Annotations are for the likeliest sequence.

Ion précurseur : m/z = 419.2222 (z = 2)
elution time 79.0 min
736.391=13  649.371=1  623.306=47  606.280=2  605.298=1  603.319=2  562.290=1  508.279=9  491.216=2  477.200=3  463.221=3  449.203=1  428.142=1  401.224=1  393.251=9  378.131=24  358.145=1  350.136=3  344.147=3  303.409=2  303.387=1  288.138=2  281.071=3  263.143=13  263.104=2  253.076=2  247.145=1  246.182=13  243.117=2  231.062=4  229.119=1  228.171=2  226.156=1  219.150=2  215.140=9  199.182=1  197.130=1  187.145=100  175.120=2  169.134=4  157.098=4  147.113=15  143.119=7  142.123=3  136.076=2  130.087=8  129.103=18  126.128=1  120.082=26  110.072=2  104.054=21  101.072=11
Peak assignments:
147.113,y1 +K
246.182,y2 +V
393.251,y3 +F
508.279,y4 +D
623.306,y5 +D
736.391,y6 +L
215.140,b2 +TL
129.103,y1-18
130.087,y1-17
228.171,y2-18
605.298,y5-18
606.280,y5-17
197.130,b2-18
187.145,a2
219.150,internal FV-28
229.119,internal LD
231.062,internal DD
247.145,internal FV
263.104,internal DF
344.147,internal LDD
378.131,internal DDF
477.200,internal DDFV
491.216,internal LDDF
120.082,imm(F)
First choice: TLDDFVK (prob. 99%)
Chemical formula: C38H60N8O13 | Precursor error: +2.2 ppm | Explained intensity: 76% | Protein match: Protein disulfide-isomerase (Pdi, P54399) | Taxon: Drosophila melanogaster | Residues the ladder does not order: none

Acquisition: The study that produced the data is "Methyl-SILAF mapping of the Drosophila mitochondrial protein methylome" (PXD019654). The sample was prepared from Drosophila melanogaster. Enzyme used for proteolysis: trypsin. Frag. method: HCD.